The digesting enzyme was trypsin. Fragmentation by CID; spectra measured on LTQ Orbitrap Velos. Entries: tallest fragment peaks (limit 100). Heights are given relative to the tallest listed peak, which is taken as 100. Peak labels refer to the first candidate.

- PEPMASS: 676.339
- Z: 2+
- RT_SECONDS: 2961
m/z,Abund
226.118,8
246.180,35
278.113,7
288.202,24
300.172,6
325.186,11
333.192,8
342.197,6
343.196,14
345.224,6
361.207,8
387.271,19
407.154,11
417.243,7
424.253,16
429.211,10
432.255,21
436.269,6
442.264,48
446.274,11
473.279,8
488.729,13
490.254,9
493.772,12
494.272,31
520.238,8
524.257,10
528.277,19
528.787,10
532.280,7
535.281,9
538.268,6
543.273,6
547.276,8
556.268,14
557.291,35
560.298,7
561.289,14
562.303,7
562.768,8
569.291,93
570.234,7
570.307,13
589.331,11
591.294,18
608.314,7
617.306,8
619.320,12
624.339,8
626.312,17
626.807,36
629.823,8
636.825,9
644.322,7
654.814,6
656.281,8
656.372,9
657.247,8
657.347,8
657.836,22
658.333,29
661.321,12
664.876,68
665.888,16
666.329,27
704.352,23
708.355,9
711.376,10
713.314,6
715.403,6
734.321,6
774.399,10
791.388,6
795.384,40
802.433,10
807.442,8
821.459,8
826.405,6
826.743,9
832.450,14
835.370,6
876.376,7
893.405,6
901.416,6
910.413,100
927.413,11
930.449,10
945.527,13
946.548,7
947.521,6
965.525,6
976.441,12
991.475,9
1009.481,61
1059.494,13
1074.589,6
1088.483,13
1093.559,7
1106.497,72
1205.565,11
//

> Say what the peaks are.
246.180: y2; 361.207: y3; 490.254: y4; 561.289: y5; 708.355: y6; 795.384: y7; 910.413: y8; 1009.481: y9; 569.291: y10(2+); 626.807: y11(2+); 343.196: b3; 442.264: b4; 557.291: b5; 644.322: b6; 791.388: b7; 991.475: b9; 1106.497: b10; 1205.565: b11; 543.273: y5-H2O; 325.186: b3-H2O; 424.253: b4-H2O; 626.312: b6-H2O; 1088.483: b10-H2O

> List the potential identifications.
VDKVDSFAEDVK (confidence 0.99)

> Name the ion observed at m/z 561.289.
m/z 561.289 corresponds to y5, i.e. the last 5 residues (AEDVK), charge 1+.